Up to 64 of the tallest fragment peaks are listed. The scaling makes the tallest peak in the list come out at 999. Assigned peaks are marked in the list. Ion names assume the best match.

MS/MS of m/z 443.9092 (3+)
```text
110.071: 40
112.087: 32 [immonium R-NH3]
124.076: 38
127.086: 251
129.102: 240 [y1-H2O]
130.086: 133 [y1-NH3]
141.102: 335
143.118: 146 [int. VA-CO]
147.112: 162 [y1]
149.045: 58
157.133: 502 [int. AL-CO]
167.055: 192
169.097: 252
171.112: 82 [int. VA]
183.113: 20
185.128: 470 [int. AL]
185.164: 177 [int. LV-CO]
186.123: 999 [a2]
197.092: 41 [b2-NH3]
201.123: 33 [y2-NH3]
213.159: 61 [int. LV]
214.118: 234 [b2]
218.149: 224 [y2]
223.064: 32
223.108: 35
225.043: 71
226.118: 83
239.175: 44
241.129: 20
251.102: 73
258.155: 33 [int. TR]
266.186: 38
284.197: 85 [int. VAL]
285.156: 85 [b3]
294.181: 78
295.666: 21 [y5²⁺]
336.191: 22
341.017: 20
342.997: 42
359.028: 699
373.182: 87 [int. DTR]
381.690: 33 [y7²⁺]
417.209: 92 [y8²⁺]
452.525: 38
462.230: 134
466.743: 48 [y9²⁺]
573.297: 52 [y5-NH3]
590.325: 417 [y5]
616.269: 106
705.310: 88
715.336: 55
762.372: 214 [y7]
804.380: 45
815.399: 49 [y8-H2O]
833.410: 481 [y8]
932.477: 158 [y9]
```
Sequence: NVALVAGDTRDAK 0.99
Chemical formula: C55H96N18O20
Theoretical neutral mass: 1328.7048 Da
Backbone bonds with an ion: 8 of 12
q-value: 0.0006
Protein: Extracellular matrix protein 1 (ECM1, F6QYS3)
Protein positions: 528-540
Taxon: Equus caballus
Observed mass: 1328.706 Da

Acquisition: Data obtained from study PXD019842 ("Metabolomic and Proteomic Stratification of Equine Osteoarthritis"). Organism(s): Equus caballus. The sample: material: synovial fluid; extract: ProteoMiner depleted. The peptides result from digestion with trypsin. Instrument used: Q Exactive.